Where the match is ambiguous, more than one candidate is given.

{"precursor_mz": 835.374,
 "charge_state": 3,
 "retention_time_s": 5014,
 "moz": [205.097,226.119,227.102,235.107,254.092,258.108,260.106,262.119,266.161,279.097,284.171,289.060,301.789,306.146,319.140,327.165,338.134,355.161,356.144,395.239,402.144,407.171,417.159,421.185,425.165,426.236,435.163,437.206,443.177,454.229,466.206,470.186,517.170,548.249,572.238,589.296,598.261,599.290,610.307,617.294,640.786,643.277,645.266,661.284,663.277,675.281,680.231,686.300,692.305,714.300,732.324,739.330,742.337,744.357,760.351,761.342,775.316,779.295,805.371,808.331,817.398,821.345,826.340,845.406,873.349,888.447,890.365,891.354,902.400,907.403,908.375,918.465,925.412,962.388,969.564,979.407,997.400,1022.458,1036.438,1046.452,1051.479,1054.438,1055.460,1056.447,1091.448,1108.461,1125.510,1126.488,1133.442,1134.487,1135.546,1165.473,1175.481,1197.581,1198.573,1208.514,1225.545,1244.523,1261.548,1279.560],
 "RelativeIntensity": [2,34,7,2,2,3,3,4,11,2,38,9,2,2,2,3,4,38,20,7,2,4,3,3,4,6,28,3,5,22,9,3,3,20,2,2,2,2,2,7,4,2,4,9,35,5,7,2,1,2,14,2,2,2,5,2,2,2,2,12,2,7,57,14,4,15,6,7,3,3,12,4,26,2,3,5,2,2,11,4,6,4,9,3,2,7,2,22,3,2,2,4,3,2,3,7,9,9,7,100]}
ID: FGFNPEESFAVPQEVYDLC(+47.98)HK (possible)
Precursor neutral mass: 2503.100 Da
Labelled peaks: b2 (205.097), internal PQ (226.119), internal PE (227.102), internal SF (235.107), internal QE (258.108), internal FN (262.119), y2-H2O (266.161), internal YD (279.097), y2 (284.171), internal C(+47.98)H (289.060), internal SFA (306.146), internal GFN (319.140), internal PEE-H2O (338.134), internal PQE (355.161), internal PEE (356.144), internal LC(+47.98)H (402.144), y3 (435.163), internal PEES (443.177), internal VPQE (454.229), b4 (466.206), internal NPEE (470.186), internal DLC(+47.98)H (517.170), y4 (548.249), internal PQEVY (617.294), y5-H2O (645.266), internal PEESFA (661.284), y5 (663.277), b6-NH3 (675.281), b6 (692.305), internal PQEVYD (732.324), y6-H2O (808.331), b7 (821.345), y6 (826.340), b8-H2O (890.365), b8-NH3 (891.354), y7-H2O (907.403), b8 (908.375), y7 (925.412), y8-H2O (1036.438), y8 (1054.438), b9 (1055.460), b10-H2O (1108.461), b10 (1126.488), y9-NH3 (1165.473), b11-NH3 (1208.514), b11 (1225.545), y10-H2O (1261.548), y10 (1279.560)

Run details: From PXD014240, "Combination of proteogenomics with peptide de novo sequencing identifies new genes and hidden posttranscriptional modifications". Sample organism: Sordaria macrospora. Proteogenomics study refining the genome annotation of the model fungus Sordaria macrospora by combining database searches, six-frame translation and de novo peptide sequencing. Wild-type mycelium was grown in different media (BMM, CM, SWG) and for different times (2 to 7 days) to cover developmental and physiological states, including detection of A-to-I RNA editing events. Sample details: strain: R19027 (wild type); genotype: wild type; genome: PRJNA391581; material: mycelium; time: 7 days; medium: BMM liquid medium; method: trypsin digestion, pH 8. The sample was digested using trypsin.